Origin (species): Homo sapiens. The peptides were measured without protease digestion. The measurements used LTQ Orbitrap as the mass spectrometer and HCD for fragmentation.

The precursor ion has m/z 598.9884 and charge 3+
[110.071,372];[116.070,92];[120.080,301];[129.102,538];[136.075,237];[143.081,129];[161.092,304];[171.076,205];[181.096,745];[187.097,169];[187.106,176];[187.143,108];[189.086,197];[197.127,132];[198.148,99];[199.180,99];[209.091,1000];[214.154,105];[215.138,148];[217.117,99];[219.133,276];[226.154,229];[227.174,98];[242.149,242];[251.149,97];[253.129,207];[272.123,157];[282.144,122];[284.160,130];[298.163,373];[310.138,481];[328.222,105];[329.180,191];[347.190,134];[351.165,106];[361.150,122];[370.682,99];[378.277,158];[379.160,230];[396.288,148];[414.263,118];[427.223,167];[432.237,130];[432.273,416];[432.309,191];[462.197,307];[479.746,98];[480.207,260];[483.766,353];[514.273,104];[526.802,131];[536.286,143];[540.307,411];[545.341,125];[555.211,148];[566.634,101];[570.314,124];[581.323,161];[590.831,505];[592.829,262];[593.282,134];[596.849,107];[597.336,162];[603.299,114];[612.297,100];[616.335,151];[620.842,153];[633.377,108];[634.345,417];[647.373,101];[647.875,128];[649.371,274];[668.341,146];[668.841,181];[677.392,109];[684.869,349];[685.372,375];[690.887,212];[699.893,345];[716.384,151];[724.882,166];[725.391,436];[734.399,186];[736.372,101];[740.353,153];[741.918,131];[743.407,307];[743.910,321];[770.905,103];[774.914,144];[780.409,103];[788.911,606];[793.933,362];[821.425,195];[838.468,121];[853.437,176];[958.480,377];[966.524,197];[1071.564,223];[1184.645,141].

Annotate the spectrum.
219.133 → y2 +IS
347.190 → y3 +Q
597.336 → y5 +HL
821.425 → y7 +SH
958.480 → y8 +H
479.746 → y8 2+
1071.564 → y9 +L
536.286 → y9 2+
1184.645 → y10 +I
592.829 → y10 2+
649.371 → y11 2+ +I
699.893 → y12 2+ +T
743.407 → y13 2+ +S
793.933 → y14 2+ +T
209.091 → b2 +[Gln->pyro-Glu]-QP
310.138 → b3 +T
668.341 → b12 2+
724.882 → b13 2+ +L
788.911 → b14 2+ +Q
329.180 → y3-H2O
716.384 → y6-H2O
690.887 → y12-H2O 2+
379.160 → b4-H2O
480.207 → b5-H2O
181.096 → a2
282.144 → a3
328.222 → internal TII
110.071 → immonium H
668.841 → b12 2+ M+1
743.910 → y13 2+ M+1

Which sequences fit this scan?
#1 [Gln->pyro-Glu]-QPTSTIILHSHHLQIS - secure, 99%

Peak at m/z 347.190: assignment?
That peak, m/z 347.190, is y3: the last 3 residues (QIS), charge 1+.

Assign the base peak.
Ion b2 is the peak at m/z 209.091: the first 2 residues (QP), charge 1+.

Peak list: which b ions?
b2, b3, b12, b13 and b14.